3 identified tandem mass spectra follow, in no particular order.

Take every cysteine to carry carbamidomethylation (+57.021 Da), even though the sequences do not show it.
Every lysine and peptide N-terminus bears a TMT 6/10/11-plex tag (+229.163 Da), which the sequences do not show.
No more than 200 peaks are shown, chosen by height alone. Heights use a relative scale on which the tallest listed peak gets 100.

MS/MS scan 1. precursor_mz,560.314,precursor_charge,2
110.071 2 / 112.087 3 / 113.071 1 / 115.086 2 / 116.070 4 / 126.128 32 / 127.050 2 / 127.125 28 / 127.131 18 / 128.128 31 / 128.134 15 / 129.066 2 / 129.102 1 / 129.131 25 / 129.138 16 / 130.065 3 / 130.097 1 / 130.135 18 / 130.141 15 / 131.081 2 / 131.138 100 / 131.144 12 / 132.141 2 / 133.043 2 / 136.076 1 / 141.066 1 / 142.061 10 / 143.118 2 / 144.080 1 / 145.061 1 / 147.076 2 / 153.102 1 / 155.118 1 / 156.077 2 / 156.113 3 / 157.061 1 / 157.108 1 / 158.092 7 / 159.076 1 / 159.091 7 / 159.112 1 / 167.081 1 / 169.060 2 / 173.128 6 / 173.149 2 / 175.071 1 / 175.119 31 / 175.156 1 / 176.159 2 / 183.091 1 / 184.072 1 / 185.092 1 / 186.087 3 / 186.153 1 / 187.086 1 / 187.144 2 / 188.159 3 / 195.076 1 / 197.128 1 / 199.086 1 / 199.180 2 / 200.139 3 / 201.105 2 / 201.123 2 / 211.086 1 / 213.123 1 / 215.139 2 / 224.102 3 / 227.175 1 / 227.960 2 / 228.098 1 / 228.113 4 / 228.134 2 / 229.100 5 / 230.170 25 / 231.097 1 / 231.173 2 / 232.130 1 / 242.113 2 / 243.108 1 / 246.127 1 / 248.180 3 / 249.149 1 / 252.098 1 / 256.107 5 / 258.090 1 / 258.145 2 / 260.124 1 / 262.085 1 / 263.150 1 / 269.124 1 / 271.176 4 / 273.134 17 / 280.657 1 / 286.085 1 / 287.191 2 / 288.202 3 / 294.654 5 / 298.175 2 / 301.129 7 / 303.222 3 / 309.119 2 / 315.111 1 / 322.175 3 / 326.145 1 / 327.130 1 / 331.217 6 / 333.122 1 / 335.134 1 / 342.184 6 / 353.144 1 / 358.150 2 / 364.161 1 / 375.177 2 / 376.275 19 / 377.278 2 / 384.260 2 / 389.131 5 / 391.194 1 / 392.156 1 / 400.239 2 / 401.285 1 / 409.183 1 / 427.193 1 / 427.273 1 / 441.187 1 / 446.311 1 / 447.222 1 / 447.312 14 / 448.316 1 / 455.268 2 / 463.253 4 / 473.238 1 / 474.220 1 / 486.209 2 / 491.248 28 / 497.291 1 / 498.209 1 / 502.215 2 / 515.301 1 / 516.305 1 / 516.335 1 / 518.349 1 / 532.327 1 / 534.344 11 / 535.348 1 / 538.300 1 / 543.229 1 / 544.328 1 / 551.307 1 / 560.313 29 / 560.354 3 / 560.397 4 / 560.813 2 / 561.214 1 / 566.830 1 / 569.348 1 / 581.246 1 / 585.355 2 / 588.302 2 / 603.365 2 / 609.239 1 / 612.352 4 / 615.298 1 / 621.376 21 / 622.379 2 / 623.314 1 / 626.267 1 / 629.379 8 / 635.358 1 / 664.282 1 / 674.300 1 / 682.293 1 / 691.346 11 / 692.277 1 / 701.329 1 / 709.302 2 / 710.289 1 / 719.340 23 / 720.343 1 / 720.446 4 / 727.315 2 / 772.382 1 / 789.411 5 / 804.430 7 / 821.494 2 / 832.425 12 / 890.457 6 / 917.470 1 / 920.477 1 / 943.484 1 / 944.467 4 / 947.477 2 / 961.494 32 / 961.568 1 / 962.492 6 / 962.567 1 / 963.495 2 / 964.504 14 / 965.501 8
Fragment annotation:
imm. R-NH3 112.087
reporter 126.128
reporter 127.125
reporter 127.131
reporter 128.128
reporter 128.134
reporter 129.131
reporter 129.138
reporter 130.135
reporter 130.141
reporter 131.138
reporter 131.144
reporter 13C 132.141
imm. C(cam) 133.043
y1-H2O 157.108
y1-NH3 158.092
y1 175.119
intact tag 230.170
intact tag 13C 231.173
y2-NH3 271.176
y2 288.202
a1 303.222
b1 331.217
int. PML 342.184
y3-NH3 384.260
int. CPM 389.131
y3 401.285
int. PMLL 455.268
a2 463.253
b2-H2O 473.238
b2 491.248
int. CPML 502.215
y4-NH3 515.301
y4-NH3 13C 516.305
y4 532.327
precursor-H2O++ 551.307
precursor++ 560.313
precursor++ 13C 560.813
b3 588.302
y5-NH3 612.352
y5 629.379
a4 691.346
b4-H2O 701.329
b4 719.340
b4 13C 720.343
y6-NH3 772.382
y6 789.411
a5 804.430
b5 832.425
ID: TCPMLLR - almost certain
Modified residues: only the fixed ones
Molecular formula: C45[13C]4H87N12[15N]O12S2
Bonds covered: 6 of 6
Species: Drosophila melanogaster
Neutral mass: 1118.613 Da

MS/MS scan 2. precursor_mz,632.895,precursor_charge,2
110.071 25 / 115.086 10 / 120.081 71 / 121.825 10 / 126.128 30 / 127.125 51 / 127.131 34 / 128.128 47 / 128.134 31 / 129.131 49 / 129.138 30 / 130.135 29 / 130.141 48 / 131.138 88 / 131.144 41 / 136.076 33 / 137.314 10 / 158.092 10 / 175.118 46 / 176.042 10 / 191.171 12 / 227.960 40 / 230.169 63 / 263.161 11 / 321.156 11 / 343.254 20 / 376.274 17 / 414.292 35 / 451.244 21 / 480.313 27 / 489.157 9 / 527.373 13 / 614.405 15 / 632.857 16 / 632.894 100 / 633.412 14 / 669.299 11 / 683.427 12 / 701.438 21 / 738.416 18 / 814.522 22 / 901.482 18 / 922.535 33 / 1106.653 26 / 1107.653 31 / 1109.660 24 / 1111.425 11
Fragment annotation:
reporter 126.128
reporter 127.125
reporter 127.131
reporter 128.128
reporter 128.134
reporter 129.131
reporter 129.138
reporter 130.135
reporter 130.141
reporter 131.138
reporter 131.144
imm. Y 136.076
y1-NH3 158.092
y1 175.118
intact tag 230.169
y2-NH3 321.156
b1 343.254
b2 414.292
b3 527.373
b4 614.405
precursor++ 632.894
b5-H2O 683.427
b5 701.438
y6 738.416
b6 814.522
y8 922.535
ID: IALSSLIYR - almost certain
Modified residues: only the fixed ones
Molecular formula: C56[13C]4H102N13[15N]O15
Bonds covered: 7 of 8
Species: Drosophila melanogaster
Neutral mass: 1263.775 Da

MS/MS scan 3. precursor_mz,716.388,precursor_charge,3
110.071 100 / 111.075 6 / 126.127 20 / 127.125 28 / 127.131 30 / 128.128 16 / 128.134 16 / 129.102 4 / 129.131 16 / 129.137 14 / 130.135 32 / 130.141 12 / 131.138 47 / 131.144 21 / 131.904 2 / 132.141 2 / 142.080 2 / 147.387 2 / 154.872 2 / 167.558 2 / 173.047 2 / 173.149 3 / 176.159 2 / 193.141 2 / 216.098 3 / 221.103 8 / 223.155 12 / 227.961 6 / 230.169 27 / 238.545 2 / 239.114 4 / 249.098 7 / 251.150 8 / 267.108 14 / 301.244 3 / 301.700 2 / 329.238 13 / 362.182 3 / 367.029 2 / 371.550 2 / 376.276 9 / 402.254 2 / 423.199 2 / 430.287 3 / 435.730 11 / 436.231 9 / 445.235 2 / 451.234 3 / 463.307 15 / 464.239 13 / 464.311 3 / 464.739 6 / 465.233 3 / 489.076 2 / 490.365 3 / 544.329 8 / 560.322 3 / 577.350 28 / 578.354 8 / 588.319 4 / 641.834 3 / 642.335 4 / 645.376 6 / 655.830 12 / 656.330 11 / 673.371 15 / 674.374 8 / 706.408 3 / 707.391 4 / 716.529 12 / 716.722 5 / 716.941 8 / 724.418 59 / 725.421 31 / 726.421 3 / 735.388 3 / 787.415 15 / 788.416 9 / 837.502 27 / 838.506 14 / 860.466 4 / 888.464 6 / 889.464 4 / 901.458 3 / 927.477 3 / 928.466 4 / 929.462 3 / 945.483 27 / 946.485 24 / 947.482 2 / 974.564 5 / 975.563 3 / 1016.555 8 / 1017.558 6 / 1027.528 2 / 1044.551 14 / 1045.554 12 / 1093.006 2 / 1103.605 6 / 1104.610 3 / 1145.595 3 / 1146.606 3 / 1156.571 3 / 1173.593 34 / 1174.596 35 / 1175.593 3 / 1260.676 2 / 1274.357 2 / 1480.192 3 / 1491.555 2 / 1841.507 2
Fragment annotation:
imm. H 110.071
imm. H 13C 111.075
reporter 126.127
reporter 127.125
reporter 127.131
reporter 128.128
reporter 128.134
reporter 129.131
reporter 129.137
reporter 130.135
reporter 130.141
reporter 131.138
reporter 131.144
reporter 13C 132.141
int. TN 216.098
y2-H2O++ 223.155
intact tag 230.169
int. EH-CO 239.114
int. EH-H2O 249.098
int. HI 251.150
int. EH 267.108
a1 301.244
b1 329.238
y1 376.276
int. GVEH 423.199
b2 430.287
y2 463.307
y2 13C 464.311
b3 544.329
y3-NH3 560.322
y3 577.350
y3 13C 578.354
a4 645.376
b10++ 655.830
b10++ 13C 656.330
b4 673.371
b4 13C 674.374
y4-H2O 706.408
y4-NH3 707.391
y4 724.418
y4 13C 725.421
y4 13C2 726.421
b5 787.415
b5 13C 788.416
y5 837.502
y5 13C 838.506
a6 860.466
b6 888.464
b6 13C 889.464
b7-H2O 927.477
b7 945.483
b7 13C 946.485
b7 13C2 947.482
y6 974.564
y6 13C 975.563
a8 1016.555
a8 13C 1017.558
b8-NH3 1027.528
b8 1044.551
b8 13C 1045.554
y7 1103.605
y7 13C 1104.610
a9 1145.595
a9 13C 1146.606
b9-NH3 1156.571
b9 1173.593
b9 13C 1174.596
b9 13C2 1175.593
ID: VTNENTGVEHIFNSK - almost certain
Modified residues: only the fixed ones
Molecular formula: C88[13C]8H153N23[15N]2O30
Bonds covered: 14 of 14
Species: Drosophila melanogaster
Neutral mass: 2146.142 Da

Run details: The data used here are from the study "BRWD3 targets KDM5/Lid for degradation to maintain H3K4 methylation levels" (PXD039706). Sample from Drosophila melanogaster. Sample details: material: embryos; time: 18-24 h after egg laying; extract: anti-HA immunoprecipitation; mixed conditions: BRWD3-HA IP and Oregon-R control IP, 3 replicates each. Protease for the digest: trypsin. MS instrument: Orbitrap Fusion | fragmentation: HCD.